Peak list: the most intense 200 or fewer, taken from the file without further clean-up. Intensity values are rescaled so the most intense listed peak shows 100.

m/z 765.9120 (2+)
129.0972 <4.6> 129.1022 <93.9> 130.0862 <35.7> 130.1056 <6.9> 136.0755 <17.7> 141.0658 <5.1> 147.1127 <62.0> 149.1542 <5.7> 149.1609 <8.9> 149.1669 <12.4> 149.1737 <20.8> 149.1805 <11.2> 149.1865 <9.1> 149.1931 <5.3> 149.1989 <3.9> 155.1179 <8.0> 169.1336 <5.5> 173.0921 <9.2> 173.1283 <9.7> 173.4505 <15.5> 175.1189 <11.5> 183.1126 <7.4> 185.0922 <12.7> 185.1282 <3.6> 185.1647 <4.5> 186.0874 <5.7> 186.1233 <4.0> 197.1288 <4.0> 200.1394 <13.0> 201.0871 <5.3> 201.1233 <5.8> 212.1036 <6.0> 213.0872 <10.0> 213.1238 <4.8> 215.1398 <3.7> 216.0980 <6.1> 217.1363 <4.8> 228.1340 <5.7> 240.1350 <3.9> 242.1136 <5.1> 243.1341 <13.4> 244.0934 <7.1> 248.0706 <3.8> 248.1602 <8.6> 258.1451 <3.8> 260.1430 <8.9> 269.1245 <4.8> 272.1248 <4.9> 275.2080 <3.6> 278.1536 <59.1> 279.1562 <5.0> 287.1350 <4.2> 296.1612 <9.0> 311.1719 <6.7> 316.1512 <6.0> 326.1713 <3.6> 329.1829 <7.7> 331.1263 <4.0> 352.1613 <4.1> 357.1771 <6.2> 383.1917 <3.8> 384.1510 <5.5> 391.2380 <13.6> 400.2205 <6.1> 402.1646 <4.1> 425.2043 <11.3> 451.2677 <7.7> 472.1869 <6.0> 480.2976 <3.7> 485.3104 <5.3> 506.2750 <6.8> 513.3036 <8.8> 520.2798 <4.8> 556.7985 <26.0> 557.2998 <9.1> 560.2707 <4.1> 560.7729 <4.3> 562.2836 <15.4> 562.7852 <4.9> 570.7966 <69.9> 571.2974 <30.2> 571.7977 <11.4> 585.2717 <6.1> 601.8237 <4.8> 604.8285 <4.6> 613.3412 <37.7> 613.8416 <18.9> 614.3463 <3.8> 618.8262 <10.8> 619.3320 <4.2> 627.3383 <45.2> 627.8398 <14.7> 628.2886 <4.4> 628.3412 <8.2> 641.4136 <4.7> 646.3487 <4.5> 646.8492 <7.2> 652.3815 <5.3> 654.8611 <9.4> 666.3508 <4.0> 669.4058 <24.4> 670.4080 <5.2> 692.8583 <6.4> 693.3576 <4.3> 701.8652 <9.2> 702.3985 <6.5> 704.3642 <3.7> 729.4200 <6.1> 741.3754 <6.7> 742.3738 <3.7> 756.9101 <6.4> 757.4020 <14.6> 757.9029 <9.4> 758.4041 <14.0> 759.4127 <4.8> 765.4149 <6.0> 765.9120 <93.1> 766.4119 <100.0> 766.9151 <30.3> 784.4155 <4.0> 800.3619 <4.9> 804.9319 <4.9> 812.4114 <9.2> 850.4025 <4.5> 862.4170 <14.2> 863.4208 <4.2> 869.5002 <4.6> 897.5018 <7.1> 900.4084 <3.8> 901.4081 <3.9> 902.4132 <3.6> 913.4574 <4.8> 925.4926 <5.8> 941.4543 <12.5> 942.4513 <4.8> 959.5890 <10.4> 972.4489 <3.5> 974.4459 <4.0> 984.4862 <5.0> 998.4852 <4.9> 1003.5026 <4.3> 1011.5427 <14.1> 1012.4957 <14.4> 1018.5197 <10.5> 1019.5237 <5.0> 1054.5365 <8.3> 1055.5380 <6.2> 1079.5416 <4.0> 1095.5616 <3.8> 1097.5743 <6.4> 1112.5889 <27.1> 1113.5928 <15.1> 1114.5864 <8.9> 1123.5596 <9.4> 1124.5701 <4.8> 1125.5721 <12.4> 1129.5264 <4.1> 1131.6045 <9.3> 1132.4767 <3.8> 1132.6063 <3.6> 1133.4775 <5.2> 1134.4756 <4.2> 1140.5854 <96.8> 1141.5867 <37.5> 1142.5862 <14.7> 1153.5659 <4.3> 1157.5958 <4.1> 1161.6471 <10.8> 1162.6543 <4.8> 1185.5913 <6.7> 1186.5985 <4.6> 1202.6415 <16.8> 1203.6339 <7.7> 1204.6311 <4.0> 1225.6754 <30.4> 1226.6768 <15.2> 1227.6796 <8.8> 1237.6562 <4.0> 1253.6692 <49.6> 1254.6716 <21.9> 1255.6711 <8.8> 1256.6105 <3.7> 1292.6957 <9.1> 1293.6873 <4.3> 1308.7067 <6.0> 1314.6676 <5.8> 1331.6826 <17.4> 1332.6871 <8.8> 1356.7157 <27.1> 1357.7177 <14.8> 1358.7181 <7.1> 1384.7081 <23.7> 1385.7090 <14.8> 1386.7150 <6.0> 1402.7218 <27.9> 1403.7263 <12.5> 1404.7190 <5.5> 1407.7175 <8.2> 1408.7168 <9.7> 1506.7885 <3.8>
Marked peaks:
  147.1127 y1
  278.1536 y2
  391.2380 y3
  520.2798 y4
  862.4170 y7
  1018.5197 y8
  1131.6045 y9
  1202.6415 y10
  601.8237 y10++
  1331.6826 y11
  666.3508 y11++
  1402.7218 y12
  701.8652 y12++
  200.1394 b2
  329.1829 b3
  400.2205 b4
  513.3036 b5
  669.4058 b6
  897.5018 b8
  1011.5427 b9
  506.2750 b9++
  1140.5854 b10
  570.7966 b10++
  1253.6692 b11
  627.3383 b11++
  1384.7081 b12
  692.8583 b12++
  129.1022 y1-H2O
  130.0862 y1-NH3
  260.1430 y2-H2O
  1314.6676 y11-NH3
  183.1126 b2-NH3
  311.1719 b3-H2O
  652.3815 b6-NH3
  1123.5596 b10-NH3
  562.2836 b10-NH3++
  618.8262 b11-NH3++
  485.3104 a5
  641.4136 a6
  869.5002 a8
  1112.5889 a10
  1225.6754 a11
  1356.7157 a12
  756.9101 p-H2O++
  757.4020 p-NH3++
  765.9120 p++
  173.0921 internal AE-CO
  185.1282 internal AI
  201.0871 internal AE
  215.1398 internal EL-CO
  216.0980 internal NE-CO
  243.1341 internal EL
  244.0934 internal NE
  272.1248 internal AEA
  357.1771 internal NEL
  472.1869 internal PMNE
  585.2717 internal PMNEL
  130.1056 y1-H2O isotope
  279.1562 y2 isotope
  562.7852 b10-NH3++ isotope
  571.2974 b10++ isotope
  571.7977 b10++ 2nd isotope
  619.3320 b11-NH3++ isotope
  627.8398 b11++ isotope
  628.3412 b11++ 2nd isotope
  670.4080 b6 isotope
  693.3576 b12++ isotope
  757.9029 p-NH3++ isotope
  758.4041 p-NH3++ 2nd isotope
  766.4119 p++ isotope
  766.9151 p++ 2nd isotope
  863.4208 y7 isotope
  1019.5237 y8 isotope
  1113.5928 a10 isotope
  1114.5864 a10 2nd isotope
  1124.5701 b10-NH3 isotope
  1132.6063 y9 isotope
  1141.5867 b10 isotope
  1142.5862 b10 2nd isotope
  1226.6768 a11 isotope
  1227.6796 a11 2nd isotope
  1254.6716 b11 isotope
  1255.6711 b11 2nd isotope
  1332.6871 y11 isotope
  1357.7177 a12 isotope
  1358.7181 a12 2nd isotope
  1385.7090 b12 isotope
  1386.7150 b12 2nd isotope
  1403.7263 y12 isotope
  1404.7190 y12 2nd isotope
Likeliest peptide: KAEAIRPMNELMK, probability 0.99
Theoretical neutral mass: 1529.8058 Da | Error: +2.4 ppm | Share of listed intensity explained: 67% | Bond coverage: 11 of 12 | Source protein: Chaperonin HslO (hslO, D5RF94) | Organism: Fusobacterium nucleatum

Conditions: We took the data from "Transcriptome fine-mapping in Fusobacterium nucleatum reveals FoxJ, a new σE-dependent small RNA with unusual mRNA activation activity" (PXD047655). organism=Fusobacterium nucleatum subsp. nucleatum ATCC 23726. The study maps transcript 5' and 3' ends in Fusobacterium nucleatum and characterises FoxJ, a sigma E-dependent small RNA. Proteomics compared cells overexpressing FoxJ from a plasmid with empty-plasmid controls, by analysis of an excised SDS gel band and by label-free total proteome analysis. Recorded for this sample: strain: ATCC 23726; material: cells; genome: NZ_CP028109.1. Protease for the digest: trypsin. Mass spectrometer: Orbitrap Fusion. Fragmentation method: HCD.